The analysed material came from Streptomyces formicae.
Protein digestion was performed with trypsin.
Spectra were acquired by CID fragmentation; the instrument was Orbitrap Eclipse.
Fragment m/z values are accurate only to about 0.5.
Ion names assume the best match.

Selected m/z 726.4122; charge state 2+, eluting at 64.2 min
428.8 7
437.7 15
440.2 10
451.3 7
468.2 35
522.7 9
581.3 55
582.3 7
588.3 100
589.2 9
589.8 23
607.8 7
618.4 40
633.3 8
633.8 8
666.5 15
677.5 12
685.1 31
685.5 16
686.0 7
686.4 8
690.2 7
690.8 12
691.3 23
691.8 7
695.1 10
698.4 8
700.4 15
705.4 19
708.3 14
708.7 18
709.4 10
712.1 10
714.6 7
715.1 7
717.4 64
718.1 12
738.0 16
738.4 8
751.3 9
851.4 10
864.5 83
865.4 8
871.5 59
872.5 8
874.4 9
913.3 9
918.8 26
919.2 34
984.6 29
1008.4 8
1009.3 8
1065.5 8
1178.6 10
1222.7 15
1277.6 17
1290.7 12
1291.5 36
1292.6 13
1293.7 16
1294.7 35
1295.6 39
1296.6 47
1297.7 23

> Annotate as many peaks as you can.
588.3: y5 | 871.5: y8 | 984.6: y9 | 468.2: b1 | 581.3: b2 | 864.5: b5 | 1065.5: b7 | 1178.6: b8 | 1277.6: b9 | 440.2: a1 | 717.4: precursor-H2O++ | 582.3: b2 iso1 | 589.2: y5 iso1 | 865.4: b5 iso1 | 872.5: y8 iso1

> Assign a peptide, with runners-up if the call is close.
[TMTpro]-YLPADSNIVR
Certainty: almost certain
Competing matches: nothing close

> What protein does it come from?
Acyltransferase (KY5_1945c, A0A291Q649), residues 263 to 272.

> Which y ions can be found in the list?
y5, y8 and y9.

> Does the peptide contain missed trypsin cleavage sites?
None present.